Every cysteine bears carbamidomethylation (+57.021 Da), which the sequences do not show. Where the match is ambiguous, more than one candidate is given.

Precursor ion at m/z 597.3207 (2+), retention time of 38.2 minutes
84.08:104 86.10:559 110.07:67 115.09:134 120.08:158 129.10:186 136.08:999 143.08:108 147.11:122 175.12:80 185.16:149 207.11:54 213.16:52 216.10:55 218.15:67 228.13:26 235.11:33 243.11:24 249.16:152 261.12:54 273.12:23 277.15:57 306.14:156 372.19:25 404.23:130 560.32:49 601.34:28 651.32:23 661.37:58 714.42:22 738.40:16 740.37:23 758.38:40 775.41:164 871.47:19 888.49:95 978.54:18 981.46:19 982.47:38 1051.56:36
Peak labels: 147.11 y1 +K, 218.15 y2 +A, 404.23 y3 +W, 560.32 y5 +GV, 661.37 y6 +T, 775.41 y7 +N, 888.49 y8 +L, 1051.56 y9 +Y, 143.08 b2 +AA, 306.14 b3 +Y, 129.10 y1-H2O, 758.38 y7-NH3, 871.47 y8-NH3, 115.09 a2, 207.11 int. AY-CO, 216.10 int. NT, 228.13 int. LN, 235.11 int. AY, 249.16 int. YL-CO, 273.12 int. NTG, 277.15 int. YL, 372.19 int. NTGV, 84.08 imm. K-NH3, 86.10 imm. L/I, 136.08 imm. Y
Possible sequences:
- AAYLNTGVWAK, 0.99
PTMs: none; Elemental formula: C56H84N14O15; Calculated mass: 1192.6241 Da; Explained intensity: 82%; Backbone bonds with an ion: 8 of 10; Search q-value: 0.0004; Order not fixed by the main ion series: G7-V8

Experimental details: Protease: trypsin. Data were collected on Q Exactive HF.